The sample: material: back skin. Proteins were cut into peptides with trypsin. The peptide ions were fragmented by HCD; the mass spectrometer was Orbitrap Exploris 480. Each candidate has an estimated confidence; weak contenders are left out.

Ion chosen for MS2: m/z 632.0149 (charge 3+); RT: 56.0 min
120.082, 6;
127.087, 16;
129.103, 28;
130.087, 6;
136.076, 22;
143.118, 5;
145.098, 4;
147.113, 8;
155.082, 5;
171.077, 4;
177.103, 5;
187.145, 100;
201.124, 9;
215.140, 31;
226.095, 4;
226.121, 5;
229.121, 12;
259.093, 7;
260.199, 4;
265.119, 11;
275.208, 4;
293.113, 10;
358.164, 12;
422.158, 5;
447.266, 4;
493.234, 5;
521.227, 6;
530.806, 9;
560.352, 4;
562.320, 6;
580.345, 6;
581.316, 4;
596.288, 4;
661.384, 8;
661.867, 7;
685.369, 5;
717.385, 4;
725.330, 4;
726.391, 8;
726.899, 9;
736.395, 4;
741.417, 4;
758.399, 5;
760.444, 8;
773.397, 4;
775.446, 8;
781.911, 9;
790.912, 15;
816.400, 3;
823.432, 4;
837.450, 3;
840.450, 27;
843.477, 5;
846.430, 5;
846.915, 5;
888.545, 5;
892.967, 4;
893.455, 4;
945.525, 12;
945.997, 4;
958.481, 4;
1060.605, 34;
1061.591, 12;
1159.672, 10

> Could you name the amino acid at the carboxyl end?
Lysine, written K.

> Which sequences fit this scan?
TIVEEYVDGKVVSSQIK - 99%

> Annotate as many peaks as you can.
187.145 -> a2, 1060.605 -> y10, 215.140 -> b2, 129.103 -> y1-H2O, 840.450 -> y15^2, 136.076 -> immonium Y, 790.912 -> y14^2, 358.164 -> internal-VEE, 229.121 -> internal-VE, 265.119 -> internal-EY-CO, 293.113 -> internal-EY, 1159.672 -> y11, 781.911 -> y14-H2O^2, 201.124 -> internal-VE-CO, 530.806 -> y10^2, 726.899 -> y13^2+i, 661.384 -> y6, 147.113 -> y1, 726.391 -> y13^2, 661.867 -> y12^2, 259.093 -> internal-EE, 580.345 -> y11^2, 521.227 -> internal-VEEY, 562.320 -> y5, 130.087 -> y1-NH3, 422.158 -> internal-EEY, 888.545 -> y8, 260.199 -> y2, 717.385 -> y13-H2O^2

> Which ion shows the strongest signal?
For m/z 187.145, the assignment is a2: the first 2 residues (TI), charge 1+, minus CO.

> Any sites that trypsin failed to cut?
1 missed: after K10.